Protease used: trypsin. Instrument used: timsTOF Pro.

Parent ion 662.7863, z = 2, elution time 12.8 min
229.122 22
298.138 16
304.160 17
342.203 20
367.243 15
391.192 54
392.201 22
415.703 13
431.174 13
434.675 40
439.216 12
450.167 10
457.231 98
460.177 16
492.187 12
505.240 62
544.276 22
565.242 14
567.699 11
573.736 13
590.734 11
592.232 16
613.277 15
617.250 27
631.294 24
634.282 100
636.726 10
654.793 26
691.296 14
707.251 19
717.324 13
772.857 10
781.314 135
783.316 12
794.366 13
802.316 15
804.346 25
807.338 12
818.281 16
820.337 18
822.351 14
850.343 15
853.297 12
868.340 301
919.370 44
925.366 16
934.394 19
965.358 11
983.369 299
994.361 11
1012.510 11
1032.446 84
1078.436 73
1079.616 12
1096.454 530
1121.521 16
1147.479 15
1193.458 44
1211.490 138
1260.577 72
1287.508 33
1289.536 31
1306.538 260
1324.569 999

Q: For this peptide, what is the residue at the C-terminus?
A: The residue is arginine (R).

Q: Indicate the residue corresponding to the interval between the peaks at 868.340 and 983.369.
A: For a gap of 115.029, the match is aspartate (D), with residue mass 115.027.

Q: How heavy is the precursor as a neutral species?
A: A neutral mass of 1323.558 Da follows from (m/z − 1.00728) × 2.

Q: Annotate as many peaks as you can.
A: y2 +ER 304.160; y3 +S 391.192; y4 +N 505.240; y5 +E 634.282; y6 +M[Oxidation] 781.314; y7 +S 868.340; y7^2 434.675; y8 +D 983.369; y8^2 492.187; y9 +L 1096.454; y10 +D 1211.490; b2 +ID 229.122; b3 +L 342.203; b4 +D 457.231; b6 +SM[Oxidation] 691.296; b7 +E 820.337; b8 +N 934.394; y5-NH3 617.250; y7-CH4SO 804.346; y7-H2O 850.343; y8-CH4SO 919.370; y8-H2O 965.358; y9-H2O 1078.436; y10-CH4SO 1147.479; y10-H2O 1193.458; b4-H2O 439.216; b7-H2O 802.316; precursor 1324.569; int DLDS 431.174

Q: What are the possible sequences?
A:
1. IDLDSM[Oxidation]ENSER	high, 99%

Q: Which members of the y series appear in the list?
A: y2, y3, y4, y5, y6, y7, y8, y9 and y10.

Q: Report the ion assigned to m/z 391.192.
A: The peak at m/z 391.192 is the ion y3, which here means the last 3 residues (SER), charge 1+.

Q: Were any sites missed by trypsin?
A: None were missed.